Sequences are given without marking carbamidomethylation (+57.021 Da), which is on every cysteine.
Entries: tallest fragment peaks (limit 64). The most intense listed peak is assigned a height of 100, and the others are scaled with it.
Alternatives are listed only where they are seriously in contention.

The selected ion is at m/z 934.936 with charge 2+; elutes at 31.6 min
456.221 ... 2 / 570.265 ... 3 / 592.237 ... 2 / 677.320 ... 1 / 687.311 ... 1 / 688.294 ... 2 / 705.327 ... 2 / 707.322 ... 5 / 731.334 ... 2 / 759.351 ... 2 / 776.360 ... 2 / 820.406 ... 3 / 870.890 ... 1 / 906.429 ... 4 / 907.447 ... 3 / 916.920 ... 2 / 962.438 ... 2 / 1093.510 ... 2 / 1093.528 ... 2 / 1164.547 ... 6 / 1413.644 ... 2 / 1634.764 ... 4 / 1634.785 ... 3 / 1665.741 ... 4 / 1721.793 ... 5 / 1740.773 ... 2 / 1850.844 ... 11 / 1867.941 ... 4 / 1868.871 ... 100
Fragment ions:
- 456.221: y(4)
- 570.265: y(5) +N
- 707.322: y(6) +H
- 820.406: y(7) +L
- 907.447: y(8) +S
- 1093.510: y(9) +W
- 1164.547: y(10) +A
- 1634.764: y(14)
- 1721.793: y(15) +S
- 592.237: b(5)
- 705.327: b(6) +L
- 776.360: b(7) +A
- 962.438: b(8) +W
- 1413.644: b(12)
- 1665.741: b(14) +HD
- 687.311: b(6)-H2O
- 688.294: b(6)-NH3
- 1868.871: prec
Top hit: FSQDNLAWSLHNHDGK
Match confidence: high
Other possibilities: n/a
Theoretical neutral mass: 1867.8602 Da; Backbone bonds with an ion: 11 of 15; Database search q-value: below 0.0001; Source protein: RHS repeat-associated core domain-containing protein (D1632_12645, A0A3M7L6U1); Protein positions: 316-331; Protein's organism: Chryseobacterium nematophagum; Measured neutral mass: 1867.857 Da

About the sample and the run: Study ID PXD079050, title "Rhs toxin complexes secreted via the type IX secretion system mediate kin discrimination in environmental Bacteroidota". Sample organism: Chryseobacterium nematophagum. Recorded for this sample: material: culture supernatant (secreted proteins); genotype: wild type; time: overnight culture; extract: TCA precipitation. Digestion of the proteins employed trypsin. Instrument for these spectra: timsTOF HT.